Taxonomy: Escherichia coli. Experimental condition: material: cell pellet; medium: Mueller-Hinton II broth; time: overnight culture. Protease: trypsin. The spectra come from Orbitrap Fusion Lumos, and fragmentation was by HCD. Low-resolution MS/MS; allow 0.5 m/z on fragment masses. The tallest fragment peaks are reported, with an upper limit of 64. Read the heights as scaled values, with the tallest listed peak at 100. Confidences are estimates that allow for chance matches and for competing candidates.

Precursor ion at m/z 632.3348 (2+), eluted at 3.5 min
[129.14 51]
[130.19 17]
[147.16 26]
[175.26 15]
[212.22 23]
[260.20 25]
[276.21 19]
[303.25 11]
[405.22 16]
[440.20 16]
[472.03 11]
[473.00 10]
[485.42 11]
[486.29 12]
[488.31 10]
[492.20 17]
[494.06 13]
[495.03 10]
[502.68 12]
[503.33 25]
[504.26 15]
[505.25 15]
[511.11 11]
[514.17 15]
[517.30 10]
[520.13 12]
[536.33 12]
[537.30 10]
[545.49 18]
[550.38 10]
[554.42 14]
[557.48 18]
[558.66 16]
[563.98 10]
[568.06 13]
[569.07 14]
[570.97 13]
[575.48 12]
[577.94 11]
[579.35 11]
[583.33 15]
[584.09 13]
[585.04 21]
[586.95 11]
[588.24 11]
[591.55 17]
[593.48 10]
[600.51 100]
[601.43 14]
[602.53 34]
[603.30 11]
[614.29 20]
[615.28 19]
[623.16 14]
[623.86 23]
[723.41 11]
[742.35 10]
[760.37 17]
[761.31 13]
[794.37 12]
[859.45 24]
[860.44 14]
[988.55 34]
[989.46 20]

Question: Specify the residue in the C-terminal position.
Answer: The residue is lysine (K).

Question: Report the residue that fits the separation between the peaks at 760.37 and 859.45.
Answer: The gap is 99.08, which matches valine (V), residue mass 99.07.

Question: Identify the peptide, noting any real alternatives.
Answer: M[+15.9949]KEVEKNEIK
ID confidence: high, 99%
Alternatives: nothing close

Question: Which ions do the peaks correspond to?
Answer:
129.14: y1-18
147.16: y1
260.20: y2
276.21: b2
405.22: b3
486.29: b4-18 or y4-17
503.33: y4
504.26: b4
760.37: y6
859.45: y7
860.44: y7 M+1
988.55: y8
989.46: y8 M+1

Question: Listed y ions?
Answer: y1, y2, y4, y6, y7 and y8.

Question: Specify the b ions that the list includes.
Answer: b2, b3 and b4.

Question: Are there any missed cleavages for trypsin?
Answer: The number of missed sites is 2: after K2 and K6.